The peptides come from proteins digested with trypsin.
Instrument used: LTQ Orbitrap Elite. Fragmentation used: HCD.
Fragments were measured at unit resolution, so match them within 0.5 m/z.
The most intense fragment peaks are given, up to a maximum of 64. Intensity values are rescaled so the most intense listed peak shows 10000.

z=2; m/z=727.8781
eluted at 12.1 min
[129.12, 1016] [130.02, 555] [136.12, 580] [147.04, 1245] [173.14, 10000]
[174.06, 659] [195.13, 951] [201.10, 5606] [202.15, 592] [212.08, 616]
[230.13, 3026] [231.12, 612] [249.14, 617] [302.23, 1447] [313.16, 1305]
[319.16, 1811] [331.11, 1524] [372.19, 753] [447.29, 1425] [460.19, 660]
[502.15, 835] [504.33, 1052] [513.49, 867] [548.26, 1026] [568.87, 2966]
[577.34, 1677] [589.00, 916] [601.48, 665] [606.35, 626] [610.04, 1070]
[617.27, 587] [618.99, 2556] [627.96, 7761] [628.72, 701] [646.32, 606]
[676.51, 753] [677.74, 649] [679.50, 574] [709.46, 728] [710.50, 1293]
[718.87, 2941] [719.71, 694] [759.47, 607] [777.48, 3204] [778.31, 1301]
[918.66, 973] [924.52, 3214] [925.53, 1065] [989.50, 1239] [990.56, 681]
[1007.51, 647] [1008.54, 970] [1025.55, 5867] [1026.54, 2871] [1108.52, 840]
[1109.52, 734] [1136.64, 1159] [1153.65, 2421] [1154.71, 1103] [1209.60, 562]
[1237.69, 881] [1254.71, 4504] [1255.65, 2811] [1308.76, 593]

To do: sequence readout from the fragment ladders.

The precursor is at m/z 727.8781, its charge is 2+, and its neutral mass is 1453.742 Da.

Series: y; read from: C-terminus; start: water plus a proton (19.018):
y1 147.04: +128.02 = K/Q
y3 319.16: +172.12 = perhaps A + T, or D + G (order unknown)
y4 447.29: +128.13 = K/Q
y5 548.26: +100.97 = T
y6 676.51: +128.25 = K/Q
y7 777.48: +100.97 = T
y8 924.52: +147.04 = F
y9 1025.55: +101.03 = T
y10 1153.65: +128.10 = K/Q
y11 1254.71: +101.06 = T
From the last y ion to the whole peptide (MH+): 200.04 = perhaps A + E, or C + P, or L/I + S, or T + V (order unknown)

b ladder, read from the N-terminal end, beginning with a proton (1.007):
b2 201.10: +200.09 = perhaps A + E, or C + P, or L/I + S, or T + V (order unknown)
b3 302.23: +101.13 = T
b? 1008.54: +706.31 = a stretch of undetermined residues
b? 1136.64: +128.10 = K/Q
b? 1308.76: +172.12 = perhaps A + T, or D + G (order unknown)
How far from the last b ion to MH+ minus water? 127.98 = K/Q

Reading, N- to C-terminus: [200.09 Da]T(K/Q)TFT(K/Q)T(K/Q)[172.12 Da](K/Q) (unresolved stretches are given as masses).

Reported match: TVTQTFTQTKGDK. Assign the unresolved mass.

200.09 Da is TV, whose residues add up to 200.116.
172.12 Da is GD, whose residues add up to 172.048.
Total: 1453.741 Da calculated, 1453.742 Da from the precursor.

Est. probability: 0.99
Identified fragments: 129.12 -> y1-18; 147.04 -> y1; 173.14 -> a2; 201.10 -> b2; 302.23 -> b3; 319.16 -> y3; 447.29 -> y4; 504.33 -> y9-18^2; 513.49 -> y9^2; 548.26 -> y5; 577.34 -> y10^2; 618.99 -> y11-18^2; 627.96 -> y11^2; 676.51 -> y6; 718.87 -> p-18^2; 759.47 -> y7-18; 777.48 -> y7; 778.31 -> y7 isotope; 924.52 -> y8; 925.53 -> y8 isotope; 1007.51 -> y9-18; 1008.54 -> b9; 1025.55 -> y9; 1026.54 -> y9 isotope; 1136.64 -> b10; 1153.65 -> y10; 1154.71 -> y10 isotope; 1237.69 -> y11-17; 1254.71 -> y11; 1255.65 -> y11 isotope; 1308.76 -> b12